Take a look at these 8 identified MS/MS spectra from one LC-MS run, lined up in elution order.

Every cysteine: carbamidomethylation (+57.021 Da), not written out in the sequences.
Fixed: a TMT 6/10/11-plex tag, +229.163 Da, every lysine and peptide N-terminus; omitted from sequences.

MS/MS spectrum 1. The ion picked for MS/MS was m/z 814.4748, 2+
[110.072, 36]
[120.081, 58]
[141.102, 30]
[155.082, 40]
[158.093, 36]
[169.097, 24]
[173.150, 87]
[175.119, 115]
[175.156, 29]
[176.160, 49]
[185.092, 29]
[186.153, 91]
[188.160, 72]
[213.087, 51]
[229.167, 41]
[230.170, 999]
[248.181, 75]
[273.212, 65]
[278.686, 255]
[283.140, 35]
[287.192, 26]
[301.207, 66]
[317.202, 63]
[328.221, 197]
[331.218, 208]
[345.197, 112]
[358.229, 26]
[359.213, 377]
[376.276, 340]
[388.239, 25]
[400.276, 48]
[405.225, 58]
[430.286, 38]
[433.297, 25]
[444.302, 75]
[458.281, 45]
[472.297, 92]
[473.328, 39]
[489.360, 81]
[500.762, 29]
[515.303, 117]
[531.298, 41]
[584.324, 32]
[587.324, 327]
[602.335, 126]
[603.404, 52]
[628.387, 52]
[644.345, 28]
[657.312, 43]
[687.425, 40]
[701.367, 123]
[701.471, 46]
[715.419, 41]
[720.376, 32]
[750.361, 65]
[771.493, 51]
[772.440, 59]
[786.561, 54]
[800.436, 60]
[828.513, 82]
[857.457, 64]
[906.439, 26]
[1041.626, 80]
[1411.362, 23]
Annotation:
376.28	y1 +K
489.36	y2 +I
603.40	y3 +N
771.49	y5 +PA
828.51	y6 +G
1041.63	y9 +GGV
359.21	b1 +E
472.30	b2 +I
587.32	b3 +D
644.35	b4 +G
701.37	b5 +G
800.44	b6 +V
857.46	b7 +G
331.22	a1
444.30	a2
772.44	a6
283.14	internal PAN
230.17	cleaved tag
Candidates:
1. EIDGGVGPANIK (confidence 99%)
Calculated mass: 1626.9347 Da; Precursor mass error: +0.2 ppm; Species: Emiliania huxleyi

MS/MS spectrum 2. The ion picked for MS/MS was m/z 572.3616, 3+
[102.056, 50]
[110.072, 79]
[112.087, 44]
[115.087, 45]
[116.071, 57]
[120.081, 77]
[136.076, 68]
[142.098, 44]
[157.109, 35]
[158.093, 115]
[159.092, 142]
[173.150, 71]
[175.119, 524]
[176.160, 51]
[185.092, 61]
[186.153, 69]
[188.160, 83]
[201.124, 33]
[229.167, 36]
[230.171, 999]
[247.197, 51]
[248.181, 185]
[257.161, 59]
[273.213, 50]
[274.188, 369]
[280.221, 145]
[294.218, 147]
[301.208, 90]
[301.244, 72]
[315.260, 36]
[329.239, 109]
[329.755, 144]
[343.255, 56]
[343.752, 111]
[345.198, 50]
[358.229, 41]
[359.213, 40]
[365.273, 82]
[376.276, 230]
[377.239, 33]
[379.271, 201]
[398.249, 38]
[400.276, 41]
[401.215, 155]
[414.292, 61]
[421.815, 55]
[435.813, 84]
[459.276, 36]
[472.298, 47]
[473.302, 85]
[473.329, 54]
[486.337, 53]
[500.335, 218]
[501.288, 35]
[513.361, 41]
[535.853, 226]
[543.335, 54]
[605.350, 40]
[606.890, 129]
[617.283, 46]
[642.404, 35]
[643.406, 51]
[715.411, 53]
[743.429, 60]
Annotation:
175.12	y1 +R
274.19	y2 +V
715.41	y7
294.22	b1(2+) +K
343.75	b2(2+) +V
379.27	b3(2+) +A
435.81	b4(2+) +L
500.34	b5(2+) +E
535.85	b6(2+) +A
606.89	b8(2+) +AA
157.11	y1-H2O
158.09	y1-NH3
257.16	y2-NH3
102.06	immonium E
112.09	immonium R-NH3
230.17	cleaved tag
Candidates:
1. KVALEAAAVEVR selected as M+1 (confidence 99%)
Calculated mass: 1713.0554 Da; Species: Emiliania huxleyi

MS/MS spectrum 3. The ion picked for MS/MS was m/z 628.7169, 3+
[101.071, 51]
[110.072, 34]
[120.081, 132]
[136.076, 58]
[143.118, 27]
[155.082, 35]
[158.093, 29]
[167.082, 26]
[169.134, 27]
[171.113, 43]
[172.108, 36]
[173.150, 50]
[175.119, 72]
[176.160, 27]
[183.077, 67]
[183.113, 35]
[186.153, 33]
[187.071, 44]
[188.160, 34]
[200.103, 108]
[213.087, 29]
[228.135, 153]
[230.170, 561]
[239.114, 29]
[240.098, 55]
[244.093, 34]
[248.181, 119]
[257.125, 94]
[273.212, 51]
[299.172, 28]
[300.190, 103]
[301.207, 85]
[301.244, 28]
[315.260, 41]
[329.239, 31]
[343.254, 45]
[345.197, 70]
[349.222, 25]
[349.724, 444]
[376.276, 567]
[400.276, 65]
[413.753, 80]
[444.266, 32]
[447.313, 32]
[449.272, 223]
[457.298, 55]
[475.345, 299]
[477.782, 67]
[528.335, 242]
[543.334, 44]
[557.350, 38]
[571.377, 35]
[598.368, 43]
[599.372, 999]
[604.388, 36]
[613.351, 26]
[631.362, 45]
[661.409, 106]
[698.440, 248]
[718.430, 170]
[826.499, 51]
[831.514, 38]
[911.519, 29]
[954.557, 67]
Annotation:
376.28	y1 +K
475.35	y2 +V
604.39	y3 +E
661.41	y4 +G
718.43	y5 +G
831.51	y6 +L
301.21	b1 +A
400.28	b2 +V
457.30	b3 +G
528.34	b4 +A
599.37	b5 +A
698.44	b6 +V
826.50	b7 +Q
954.56	b9 +AG
273.21	a1
571.38	a5
143.12	internal AV-CO
171.11	internal AV
172.11	internal QA-CO
187.07	internal GE
200.10	internal QA
228.14	internal VQ
244.09	internal GGE
257.13	internal QAG
299.17	internal AVQ
101.07	immonium Q
230.17	cleaved tag
Candidates:
1. AVGAAVQAGVLGGEVK (confidence 99%)
Calculated mass: 1883.1246 Da; Precursor mass error: +2.3 ppm; Species: Emiliania huxleyi

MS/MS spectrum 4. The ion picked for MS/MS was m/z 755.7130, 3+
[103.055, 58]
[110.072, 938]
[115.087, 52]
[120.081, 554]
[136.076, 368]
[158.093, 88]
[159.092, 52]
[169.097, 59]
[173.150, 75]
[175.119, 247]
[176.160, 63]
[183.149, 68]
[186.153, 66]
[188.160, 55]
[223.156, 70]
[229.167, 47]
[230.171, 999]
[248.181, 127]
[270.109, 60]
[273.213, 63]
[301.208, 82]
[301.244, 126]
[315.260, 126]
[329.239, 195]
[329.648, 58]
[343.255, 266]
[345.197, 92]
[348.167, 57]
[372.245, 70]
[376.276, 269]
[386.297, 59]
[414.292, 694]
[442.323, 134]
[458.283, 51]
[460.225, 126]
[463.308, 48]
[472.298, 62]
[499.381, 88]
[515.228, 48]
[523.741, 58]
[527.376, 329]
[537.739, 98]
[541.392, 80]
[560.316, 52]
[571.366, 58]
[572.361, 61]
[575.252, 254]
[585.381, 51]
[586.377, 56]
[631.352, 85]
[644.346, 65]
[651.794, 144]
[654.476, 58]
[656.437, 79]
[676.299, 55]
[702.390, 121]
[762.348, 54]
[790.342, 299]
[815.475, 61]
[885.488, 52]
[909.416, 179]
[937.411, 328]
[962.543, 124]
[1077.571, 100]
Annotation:
175.12	y1 +R
560.32	y5
631.35	y6 +A
702.39	y7 +A
815.48	y8 +I
962.54	y9 +F
1077.57	y10 +D
345.20	b1 +D
460.23	b2 +D
575.25	b3 +D
676.30	b4 +T
790.34	b5 +N
937.41	b6 +F
537.74	b7(2+) +H
651.79	b9(2+) +ID
158.09	y1-NH3
762.35	a5
909.42	a6
110.07	immonium H
120.08	immonium F
230.17	cleaved tag
Candidates:
1. DDDTNFHIDFIAAASNLR selected as M+1 (confidence 99%)
Calculated mass: 2263.1072 Da

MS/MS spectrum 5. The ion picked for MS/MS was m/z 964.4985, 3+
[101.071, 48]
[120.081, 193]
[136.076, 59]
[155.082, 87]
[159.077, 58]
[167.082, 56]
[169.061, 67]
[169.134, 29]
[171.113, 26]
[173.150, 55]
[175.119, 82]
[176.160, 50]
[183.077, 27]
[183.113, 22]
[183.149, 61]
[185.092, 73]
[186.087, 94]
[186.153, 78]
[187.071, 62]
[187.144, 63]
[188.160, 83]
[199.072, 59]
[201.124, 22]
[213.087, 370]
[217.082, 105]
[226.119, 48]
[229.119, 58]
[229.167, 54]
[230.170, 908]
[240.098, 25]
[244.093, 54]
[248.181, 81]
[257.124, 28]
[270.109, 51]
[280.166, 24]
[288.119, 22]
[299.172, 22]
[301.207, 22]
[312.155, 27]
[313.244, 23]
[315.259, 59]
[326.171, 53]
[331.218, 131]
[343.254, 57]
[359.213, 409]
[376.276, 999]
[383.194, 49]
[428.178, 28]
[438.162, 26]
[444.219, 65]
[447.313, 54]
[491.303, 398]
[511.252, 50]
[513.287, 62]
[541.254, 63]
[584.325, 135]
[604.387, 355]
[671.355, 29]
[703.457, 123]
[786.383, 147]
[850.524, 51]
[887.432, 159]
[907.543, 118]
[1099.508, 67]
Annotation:
376.28	y1 +K
491.30	y2 +D
604.39	y3 +L
703.46	y4 +V
850.52	y5 +F
907.54	y6 +G
359.21	b1 +E
513.29	b3 +PG
584.33	b4 +A
671.36	b5 +S
786.38	b6 +D
887.43	b7 +T
1099.51	b9 +PD
331.22	a1
155.08	internal PG
159.08	internal AS
171.11	internal LG
185.09	internal PD-CO
186.09	internal GQ
187.07	internal AD
199.07	internal DT-H2O
201.12	internal DL-CO
213.09	internal PD
217.08	internal DT
226.12	internal PGA
229.12	internal DL
244.09	internal DAG
257.12	internal GQA
270.11	internal ADT-H2O
288.12	internal ADT
299.17	internal LGQ
326.17	internal PDL
383.19	internal PDLG
428.18	internal PGASD
511.25	internal PDLGQ
101.07	immonium Q
120.08	immonium F
230.17	cleaved tag
Candidates:
1. EPGASDTPDLGQADTIDAGFVLDK selected as M+1 (confidence 99%)
Calculated mass: 2889.4649 Da

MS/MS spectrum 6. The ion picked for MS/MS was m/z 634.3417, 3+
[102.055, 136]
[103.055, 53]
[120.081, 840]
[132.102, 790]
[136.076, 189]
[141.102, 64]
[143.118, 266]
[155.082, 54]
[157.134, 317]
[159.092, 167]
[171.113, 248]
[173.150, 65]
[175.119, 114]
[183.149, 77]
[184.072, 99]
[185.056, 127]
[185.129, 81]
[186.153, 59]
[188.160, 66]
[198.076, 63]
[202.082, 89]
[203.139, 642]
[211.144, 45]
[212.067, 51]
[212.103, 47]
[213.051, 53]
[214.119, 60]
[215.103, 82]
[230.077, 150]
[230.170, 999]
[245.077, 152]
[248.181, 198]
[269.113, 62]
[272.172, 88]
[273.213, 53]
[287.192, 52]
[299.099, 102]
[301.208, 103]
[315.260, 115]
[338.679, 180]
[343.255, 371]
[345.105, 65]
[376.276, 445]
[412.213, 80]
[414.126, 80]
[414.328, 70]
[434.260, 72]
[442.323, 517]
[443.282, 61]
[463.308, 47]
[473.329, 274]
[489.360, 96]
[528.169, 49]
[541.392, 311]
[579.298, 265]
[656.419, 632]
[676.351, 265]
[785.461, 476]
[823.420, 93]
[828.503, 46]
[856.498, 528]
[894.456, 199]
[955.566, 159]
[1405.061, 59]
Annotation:
132.10	y1 +L
203.14	y2 +A
343.26	b1 +L
442.32	b2 +V
541.39	b3 +V
656.42	b4 +D
785.46	b5 +E
856.50	b6 +A
955.57	b7 +V
185.13	y2-H2O
315.26	a1
414.33	a2
828.50	a6
345.11	internal NDD
102.06	immonium E
230.17	cleaved tag
Candidates:
1. LVVDEAVNDDNSVVAL (confidence 99%)
Calculated mass: 1899.9992 Da; Precursor mass error: +2.1 ppm; Species: Emiliania huxleyi

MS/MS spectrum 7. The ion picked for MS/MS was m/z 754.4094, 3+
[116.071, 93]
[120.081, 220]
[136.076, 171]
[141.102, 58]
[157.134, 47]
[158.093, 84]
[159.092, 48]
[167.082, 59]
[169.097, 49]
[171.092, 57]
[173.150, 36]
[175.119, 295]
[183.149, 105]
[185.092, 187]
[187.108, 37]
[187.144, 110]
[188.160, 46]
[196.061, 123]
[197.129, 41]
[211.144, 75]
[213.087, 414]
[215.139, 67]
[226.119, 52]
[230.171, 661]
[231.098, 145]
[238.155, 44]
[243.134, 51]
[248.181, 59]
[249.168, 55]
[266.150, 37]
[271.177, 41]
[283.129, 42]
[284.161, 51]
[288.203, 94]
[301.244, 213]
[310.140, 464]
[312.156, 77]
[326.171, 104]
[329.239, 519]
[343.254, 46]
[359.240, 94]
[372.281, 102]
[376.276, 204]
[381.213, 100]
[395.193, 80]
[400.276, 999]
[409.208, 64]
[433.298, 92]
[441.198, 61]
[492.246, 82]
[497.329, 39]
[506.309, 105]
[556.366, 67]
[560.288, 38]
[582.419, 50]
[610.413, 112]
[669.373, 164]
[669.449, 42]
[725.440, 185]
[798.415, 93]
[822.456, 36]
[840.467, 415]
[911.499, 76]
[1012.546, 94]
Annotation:
175.12	y1 +R
288.20	y2 +L
359.24	y3 +A
506.31	y4 +F
669.37	y5 +Y
798.42	y6 +E
911.50	y7 +L
1012.55	y8 +T
329.24	b1 +V
400.28	b2 +A
497.33	b3 +P
610.41	b4 +L
725.44	b5 +D
840.47	b6 +D
158.09	y1-NH3
271.18	y2-NH3
822.46	b6-H2O
301.24	a1
372.28	a2
582.42	a4
141.10	internal AP-CO
169.10	internal AP
183.15	internal PL-CO
185.09	internal DP-CO
187.14	internal TL-CO
197.13	internal TL-H2O
211.14	internal PL
213.09	internal DP
215.14	internal TL
243.13	internal LE
310.14	internal DPP
312.16	internal PDV
326.17	internal PLD
409.21	internal PPDV
441.20	internal PLDD
120.08	immonium F
136.08	immonium Y
230.17	cleaved tag
Candidates:
1. VAPLDDPPDVTLEYFALR selected as M+1 (confidence 99%)
Calculated mass: 2259.1990 Da

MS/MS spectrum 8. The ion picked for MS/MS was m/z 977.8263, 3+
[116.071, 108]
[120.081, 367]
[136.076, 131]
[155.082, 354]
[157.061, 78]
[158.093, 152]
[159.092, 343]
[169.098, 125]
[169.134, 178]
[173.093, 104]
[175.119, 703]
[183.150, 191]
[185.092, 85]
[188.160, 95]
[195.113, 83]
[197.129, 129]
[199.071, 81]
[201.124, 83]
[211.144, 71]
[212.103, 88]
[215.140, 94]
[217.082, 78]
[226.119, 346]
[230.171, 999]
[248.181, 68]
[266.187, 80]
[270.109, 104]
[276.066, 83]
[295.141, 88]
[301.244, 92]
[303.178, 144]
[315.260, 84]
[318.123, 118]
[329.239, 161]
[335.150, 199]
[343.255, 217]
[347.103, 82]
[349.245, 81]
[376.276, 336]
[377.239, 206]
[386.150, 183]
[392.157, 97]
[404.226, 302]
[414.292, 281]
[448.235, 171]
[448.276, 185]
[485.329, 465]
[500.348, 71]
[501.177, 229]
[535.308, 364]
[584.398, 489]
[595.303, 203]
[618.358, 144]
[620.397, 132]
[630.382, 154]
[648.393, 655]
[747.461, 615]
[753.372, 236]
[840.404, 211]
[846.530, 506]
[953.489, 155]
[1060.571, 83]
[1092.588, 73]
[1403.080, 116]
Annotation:
175.12	y1 +R
335.15	y2 +C
448.24	y3 +L
595.30	y4 +F
753.37	y6 +GT
840.40	y7 +S
953.49	y8 +L
377.24	b1 +F
448.28	b2 +A
535.31	b3 +S
648.39	b4 +L
747.46	b5 +V
846.53	b6 +V
158.09	y1-NH3
318.12	y2-NH3
630.38	b4-H2O
349.25	a1
620.40	a4
226.12	internal PGA
347.10	internal ACD
386.15	internal PGAC
501.18	internal PGACD
120.08	immonium F
230.17	cleaved tag
Candidates:
1. FASLVVPGACDATDTATALSGTFLCR selected as M+1 (confidence 99%)
Calculated mass: 2929.4517 Da

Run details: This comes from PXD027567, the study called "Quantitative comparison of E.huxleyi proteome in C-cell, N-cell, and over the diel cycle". This sample is of Emiliania huxleyi origin. Proteins were subjected to digestion with trypsin. MS/MS on Q Exactive HF, fragmentation by HCD.